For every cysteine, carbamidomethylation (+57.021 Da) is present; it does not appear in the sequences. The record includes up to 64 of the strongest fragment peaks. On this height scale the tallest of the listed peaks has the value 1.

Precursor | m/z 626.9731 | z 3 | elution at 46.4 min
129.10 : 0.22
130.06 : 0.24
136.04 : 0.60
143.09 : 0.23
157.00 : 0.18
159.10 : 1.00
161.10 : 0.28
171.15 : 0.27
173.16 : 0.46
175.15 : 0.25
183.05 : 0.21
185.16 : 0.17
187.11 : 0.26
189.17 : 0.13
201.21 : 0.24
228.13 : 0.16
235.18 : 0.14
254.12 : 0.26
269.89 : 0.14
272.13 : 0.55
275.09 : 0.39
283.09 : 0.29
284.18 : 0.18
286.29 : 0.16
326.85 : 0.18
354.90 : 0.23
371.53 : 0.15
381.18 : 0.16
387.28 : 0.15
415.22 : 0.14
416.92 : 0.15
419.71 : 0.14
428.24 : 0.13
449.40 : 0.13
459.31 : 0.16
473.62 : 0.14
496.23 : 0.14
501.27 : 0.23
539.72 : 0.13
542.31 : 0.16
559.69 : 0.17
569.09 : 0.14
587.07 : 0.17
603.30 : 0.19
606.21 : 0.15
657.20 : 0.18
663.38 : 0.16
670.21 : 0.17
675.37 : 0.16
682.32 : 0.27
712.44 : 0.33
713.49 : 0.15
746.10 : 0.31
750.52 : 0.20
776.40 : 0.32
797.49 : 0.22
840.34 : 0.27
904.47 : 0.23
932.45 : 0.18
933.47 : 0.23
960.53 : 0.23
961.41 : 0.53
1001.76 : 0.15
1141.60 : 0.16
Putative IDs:
1) TSTVTALSDVQAVM(+15.99)M(+15.99)HR, probability 99%
Modified residues: oxidation on M14 and oxidation on M15
Monoisotopic mass: 1877.8975 Da
Precursor error: -0.0 ppm
Matched intensity: 21%
Bonds covered: 9 of 16
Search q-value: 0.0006
Assigned peaks: 161.10: a2 | 171.15: b2-H2O | 175.15: y1 | 189.17: b2 | 272.13: b3-H2O | 381.18: b8^2+ | 459.31: y3 | 559.69: y9^2+ | 603.30: y10^2+ | 606.21: y4 | 746.10: y13^2+ | 776.40: y6 | 904.47: y7

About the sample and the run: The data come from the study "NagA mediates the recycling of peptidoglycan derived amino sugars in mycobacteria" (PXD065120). Taxonomy: Mycolicibacterium smegmatis. Sample conditions: material: whole cells; medium: Middlebrook 7H9; time: mid-exponential phase (OD600 0.8); genotype: nagA deletion mutant. For digestion, trypsin was used. MS instrument: Orbitrap Fusion. Fragment masses are of low resolution, good to about 0.5 m/z.